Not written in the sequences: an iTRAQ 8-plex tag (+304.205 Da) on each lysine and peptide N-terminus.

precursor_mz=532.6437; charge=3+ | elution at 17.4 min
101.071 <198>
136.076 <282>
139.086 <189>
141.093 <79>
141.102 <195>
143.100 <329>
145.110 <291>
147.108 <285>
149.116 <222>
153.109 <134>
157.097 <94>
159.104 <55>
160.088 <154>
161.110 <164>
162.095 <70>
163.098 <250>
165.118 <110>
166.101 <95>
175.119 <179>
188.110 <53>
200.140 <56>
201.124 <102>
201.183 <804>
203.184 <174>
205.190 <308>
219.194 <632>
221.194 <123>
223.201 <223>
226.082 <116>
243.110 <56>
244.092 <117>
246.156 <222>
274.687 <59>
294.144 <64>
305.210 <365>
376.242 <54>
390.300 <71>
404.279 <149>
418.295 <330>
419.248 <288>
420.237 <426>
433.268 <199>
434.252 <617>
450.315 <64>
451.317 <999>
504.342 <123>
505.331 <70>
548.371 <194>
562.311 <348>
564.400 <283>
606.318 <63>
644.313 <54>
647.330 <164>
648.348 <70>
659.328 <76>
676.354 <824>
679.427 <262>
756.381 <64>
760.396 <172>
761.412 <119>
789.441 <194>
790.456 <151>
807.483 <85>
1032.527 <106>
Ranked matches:
* EQNLQDIK (confident, 99%)
Elemental formula: C55[13C]14H118N18[15N]2O22
Precursor mass error: -3.0 ppm
Intensity explained: 33%
Bond coverage: 7 of 7
Observed mass: 1594.909 Da
Residues the ladder does not order: none
Peak identities: 101.071 -> immonium Q, 305.210 -> cleaved tag, 434.252 -> b1, 451.317 -> y1, 562.311 -> b2, 564.400 -> y2, 659.328 -> b3-NH3, 676.354 -> b3, 679.427 -> y3, 789.441 -> b4, 790.456 -> y4-NH3, 807.483 -> y4, 1032.527 -> b6

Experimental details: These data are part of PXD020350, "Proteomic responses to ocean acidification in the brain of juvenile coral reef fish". Origin (species): Acanthochromis polyacanthus. Digestion protease: trypsin. Acquisition was done on Q Exactive HF.